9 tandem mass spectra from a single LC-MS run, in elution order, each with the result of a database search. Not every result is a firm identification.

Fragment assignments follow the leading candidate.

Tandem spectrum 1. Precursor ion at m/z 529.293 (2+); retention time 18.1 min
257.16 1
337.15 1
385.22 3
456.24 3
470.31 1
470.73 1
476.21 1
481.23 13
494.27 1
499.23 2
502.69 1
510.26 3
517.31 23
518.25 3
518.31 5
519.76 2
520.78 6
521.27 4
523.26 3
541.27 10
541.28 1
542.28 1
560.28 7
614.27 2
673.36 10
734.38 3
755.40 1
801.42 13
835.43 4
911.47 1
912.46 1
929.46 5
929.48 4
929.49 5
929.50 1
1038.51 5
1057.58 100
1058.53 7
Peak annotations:
  560.28 y4
  673.36 y5 +L
  801.42 y6 +Q
  929.48 y7 +Q
  257.16 b2 +KQ
  385.22 b3 +Q
  755.40 b6 +LQE
  911.47 y7-H2O
  912.46 y7-NH3
  456.24 y7-H2O²⁺
  520.78 prec-NH3²⁺
  1057.58 prec
Best candidate: KQQLQEQR - high, 98%
Bond coverage: 5 of 7
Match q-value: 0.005

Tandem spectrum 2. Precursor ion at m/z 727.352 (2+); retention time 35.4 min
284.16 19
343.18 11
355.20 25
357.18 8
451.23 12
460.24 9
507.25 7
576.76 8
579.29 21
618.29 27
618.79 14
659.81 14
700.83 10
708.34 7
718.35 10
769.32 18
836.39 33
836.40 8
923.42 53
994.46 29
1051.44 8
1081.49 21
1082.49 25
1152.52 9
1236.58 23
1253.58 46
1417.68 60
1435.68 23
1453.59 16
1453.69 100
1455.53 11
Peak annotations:
  451.23 y3 +EFR
  579.29 y4 +Q
  708.34 y5 +E
  836.39 y6 +Q
  923.42 y7 +S
  994.46 y8 +A
  1081.49 y9 +S
  1152.52 y10 +A
  576.76 y10²⁺
  1253.58 y11 +T
  460.24 b5
  618.29 y11-H2O²⁺
  618.79 y11-NH3²⁺
  284.16 b3-H2O
  355.20 b4-H2O
  718.35 prec-H2O²⁺
  1453.69 prec
  1082.49 y9 iso1
Best candidate: VTTASASQEQEFR - high, 99%
Bond coverage: 9 of 12
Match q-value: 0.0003

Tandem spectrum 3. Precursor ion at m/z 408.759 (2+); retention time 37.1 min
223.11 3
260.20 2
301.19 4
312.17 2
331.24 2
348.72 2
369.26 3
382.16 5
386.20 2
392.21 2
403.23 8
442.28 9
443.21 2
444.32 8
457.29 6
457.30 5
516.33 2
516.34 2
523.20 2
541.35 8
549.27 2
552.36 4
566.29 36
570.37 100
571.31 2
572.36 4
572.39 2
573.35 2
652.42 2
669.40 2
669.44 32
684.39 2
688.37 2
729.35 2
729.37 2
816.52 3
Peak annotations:
  301.19 y3 +PGK
  457.29 y4 +R
  570.37 y5 +L
  669.44 y6 +V
  516.33 b4
  369.26 int. VLR
Best candidate: FVLRPGK - fairly high, 95%
Bond coverage: 4 of 6
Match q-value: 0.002

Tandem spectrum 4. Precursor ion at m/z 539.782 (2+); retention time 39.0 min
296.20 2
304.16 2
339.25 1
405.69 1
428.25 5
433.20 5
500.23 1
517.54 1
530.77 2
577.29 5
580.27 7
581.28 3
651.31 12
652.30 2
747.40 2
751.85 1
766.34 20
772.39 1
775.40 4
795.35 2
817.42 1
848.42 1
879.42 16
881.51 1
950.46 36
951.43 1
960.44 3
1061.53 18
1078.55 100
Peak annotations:
  304.16 y2 +ER
  433.20 y3 +E
  580.27 y4 +F
  651.31 y5 +A
  766.34 y6 +D
  879.42 y7 +L
  950.46 y8 +A
  428.25 b4
  775.40 b7 +AFE
  296.20 b3-NH3
  530.77 prec-H2O²⁺
  1078.55 prec
Best candidate: KALDAFEER - high, 99%
Bond coverage: 7 of 8
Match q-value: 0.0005

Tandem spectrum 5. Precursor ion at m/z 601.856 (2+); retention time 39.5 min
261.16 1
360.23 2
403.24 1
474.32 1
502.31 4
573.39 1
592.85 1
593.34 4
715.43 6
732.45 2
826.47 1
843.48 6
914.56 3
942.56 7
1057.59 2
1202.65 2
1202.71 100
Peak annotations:
  261.16 y2 +NK
  360.23 y3 +V
  403.24 b3 +RVF
  502.31 b4 +V
  715.43 b6 +VN
  843.48 b7 +Q
  942.56 b8 +V
  826.47 b7-NH3
  474.32 a4
  914.56 a8
  592.85 prec-H2O²⁺
  593.34 prec-NH3²⁺
  1202.71 prec
Best candidate: RVFVVNQVNK - high, 99%
Bond coverage: 5 of 9
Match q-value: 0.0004

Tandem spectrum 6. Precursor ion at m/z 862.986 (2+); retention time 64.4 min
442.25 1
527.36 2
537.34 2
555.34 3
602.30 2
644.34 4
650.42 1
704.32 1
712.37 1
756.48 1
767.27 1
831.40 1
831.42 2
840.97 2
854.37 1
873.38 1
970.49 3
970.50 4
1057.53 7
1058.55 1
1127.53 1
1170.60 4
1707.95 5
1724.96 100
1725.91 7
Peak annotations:
  644.34 y5
  970.50 y8 +PTQ
  1057.53 y9 +S
  1170.60 y10 +I
  555.34 b5
  537.34 b5-H2O
  650.42 b6-H2O
  1724.96 prec
Best candidate: LTLNLISPTQPEKDR - fairly high, 90%
Bond coverage: 4 of 14
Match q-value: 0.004

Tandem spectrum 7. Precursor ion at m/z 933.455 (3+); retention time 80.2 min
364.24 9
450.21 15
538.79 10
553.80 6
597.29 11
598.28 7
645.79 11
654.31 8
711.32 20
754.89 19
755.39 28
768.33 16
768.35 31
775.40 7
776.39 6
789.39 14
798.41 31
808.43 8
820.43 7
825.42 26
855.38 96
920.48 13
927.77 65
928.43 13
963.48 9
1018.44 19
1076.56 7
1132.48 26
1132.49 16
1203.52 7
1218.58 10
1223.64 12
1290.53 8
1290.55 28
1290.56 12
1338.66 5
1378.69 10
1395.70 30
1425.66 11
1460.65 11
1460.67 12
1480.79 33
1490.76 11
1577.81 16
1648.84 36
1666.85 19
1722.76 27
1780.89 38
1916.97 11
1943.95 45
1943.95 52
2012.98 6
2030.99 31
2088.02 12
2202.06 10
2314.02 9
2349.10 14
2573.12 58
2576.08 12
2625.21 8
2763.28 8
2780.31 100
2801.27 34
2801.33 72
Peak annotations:
  450.21 y4
  597.29 y5 +F
  654.31 y6 +G
  711.32 y7 +G
  768.35 y8 +G
  855.38 y9 +S
  1018.44 y10 +Y
  1132.48 y11 +N
  1203.52 y12 +A
  1290.55 y13 +S
  645.79 y13²⁺
  1460.67 y15 +GI
  1722.76 y17 +FD
  364.24 b3 +LHL
  920.48 b8
  1076.56 b10 +GV
  538.79 b10²⁺
  1223.64 b11 +F
  1338.66 b12 +D
  1395.70 b13 +G
  754.89 b14²⁺ +I
  798.41 b15²⁺ +S
  1666.85 b16 +A
  1780.89 b17 +N
  1943.95 b18 +Y
  2030.99 b19 +S
  2088.02 b20 +G
  2202.06 b22 +GG
  2349.10 b23 +F
  1218.58 b24²⁺ +S
  1378.69 b13-NH3
  1490.76 b14-H2O
  1577.81 b15-H2O
  789.39 b15-H2O²⁺
  1648.84 b16-H2O
  825.42 b16-NH3²⁺
  963.48 b18-H2O²⁺
  2012.98 b19-H2O
  927.77 prec-NH3³⁺
Best candidate: LHLIANEEGVFDGISANYSGGGFSGMR - fairly high, 90%
Bond coverage: 17 of 26
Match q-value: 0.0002

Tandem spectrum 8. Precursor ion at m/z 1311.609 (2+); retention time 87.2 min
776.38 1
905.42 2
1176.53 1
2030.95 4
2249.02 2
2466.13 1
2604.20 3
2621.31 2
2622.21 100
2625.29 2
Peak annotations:
  776.38 y7
  905.42 y8 +E
  1176.53 y11 +AAE
  2466.13 y23
  2249.02 y20-H2O
  2622.21 prec
Best candidate: GVAGAESIFEQLDEAAEEDQGTVEK - low, 60%

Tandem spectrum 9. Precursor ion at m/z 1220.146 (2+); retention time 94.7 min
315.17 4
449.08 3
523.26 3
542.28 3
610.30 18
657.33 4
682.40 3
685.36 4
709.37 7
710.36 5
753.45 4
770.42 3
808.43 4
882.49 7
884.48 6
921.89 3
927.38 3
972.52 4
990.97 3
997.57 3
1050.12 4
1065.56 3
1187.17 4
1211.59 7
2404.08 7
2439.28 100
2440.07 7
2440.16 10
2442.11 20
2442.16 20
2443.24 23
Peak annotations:
  523.26 y4
  610.30 y5 +S
  709.37 y6 +V
  808.43 y7 +V
  542.28 b5
  882.49 b9
  2439.28 prec
Best candidate: VVDIDGGLLLSGDTLYVVSYQGR - fairly high, 90%
Bond coverage: 6 of 22
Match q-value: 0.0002

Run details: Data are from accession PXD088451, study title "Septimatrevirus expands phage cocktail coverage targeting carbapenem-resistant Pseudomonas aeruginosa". Protease: trypsin. MS/MS acquired on timsTOF HT.